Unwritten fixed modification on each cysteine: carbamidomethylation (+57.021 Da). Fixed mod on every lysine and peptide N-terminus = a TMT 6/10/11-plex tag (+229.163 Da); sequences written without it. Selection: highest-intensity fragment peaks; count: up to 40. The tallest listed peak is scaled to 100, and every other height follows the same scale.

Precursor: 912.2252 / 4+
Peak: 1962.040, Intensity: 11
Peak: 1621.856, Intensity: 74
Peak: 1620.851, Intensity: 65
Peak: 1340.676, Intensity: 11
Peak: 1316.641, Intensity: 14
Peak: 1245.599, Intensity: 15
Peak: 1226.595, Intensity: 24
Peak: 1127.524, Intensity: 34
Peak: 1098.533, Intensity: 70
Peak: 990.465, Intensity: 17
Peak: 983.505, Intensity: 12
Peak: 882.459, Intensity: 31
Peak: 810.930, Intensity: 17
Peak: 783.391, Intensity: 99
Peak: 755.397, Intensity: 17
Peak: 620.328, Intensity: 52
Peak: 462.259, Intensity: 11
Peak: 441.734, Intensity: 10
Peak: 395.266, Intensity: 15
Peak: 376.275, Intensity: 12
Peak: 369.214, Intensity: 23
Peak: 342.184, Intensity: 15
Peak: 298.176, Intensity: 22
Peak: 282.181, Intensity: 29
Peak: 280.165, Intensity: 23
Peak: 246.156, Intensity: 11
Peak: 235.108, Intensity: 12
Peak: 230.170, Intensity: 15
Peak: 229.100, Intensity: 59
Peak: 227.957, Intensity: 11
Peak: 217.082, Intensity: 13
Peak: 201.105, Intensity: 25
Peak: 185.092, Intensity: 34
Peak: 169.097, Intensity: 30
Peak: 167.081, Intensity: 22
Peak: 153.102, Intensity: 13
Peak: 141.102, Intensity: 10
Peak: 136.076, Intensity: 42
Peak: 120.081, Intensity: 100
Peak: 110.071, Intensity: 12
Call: TMTGYVTDFAPSIAPMIPALIVHCVNEIEAR
Estimated confidence: fairly high
Modified residues: only the fixed ones
Molecular formula: C160[13C]4H262N39[15N]O47S3
Calculated monoisotopic mass: 3644.8608 Da
Matched intensity: 94%
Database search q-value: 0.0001
Protein match: Rac GTPase-activating protein 1 (tum, Q9N9Z9)
Residues: 378-408
Measured neutral mass: 3644.872 Da
Order not shown by the fragments: T1-M2, T3-G4, P11-A14, P15-I17, P18-I21, C24-E29, A30-R31
Labelled peaks: 110.07 H immonium, 120.08 F immonium, 136.08 Y immonium, 141.10 int AP-CO, 167.08 int PS-H2O, 169.10 int AP, 185.09 int PS, 201.11 int PM-CO, 217.08 int TD, 229.10 int PM, 230.17 tag ion, 246.16 y2, 280.17 int PSI-H2O, 282.18 int IAP, 298.18 int PSI, 342.18 int PMI, 369.21 int APSI, 395.27 int IPAL, 462.26 b2, 620.33 b4, 755.40 a5, 783.39 b5, 810.93 y14++, 882.46 b6, 983.51 b7, 990.47 y8, 1098.53 b8, 1127.52 y9, 1226.60 y10, 1245.60 b9, 1316.64 b10, 1620.85 y14, 1621.86 y14 iso1, 1962.04 y17

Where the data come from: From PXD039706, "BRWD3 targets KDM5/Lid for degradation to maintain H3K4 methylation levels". The sample originates from Drosophila melanogaster. Conditions of this sample: material: embryos; time: 18-24 h after egg laying; extract: anti-HA immunoprecipitation; mixed conditions: BRWD3-HA IP and Oregon-R control IP, 3 replicates each. Enzyme: trypsin. Precursors were fragmented using HCD; instrument: Orbitrap Fusion.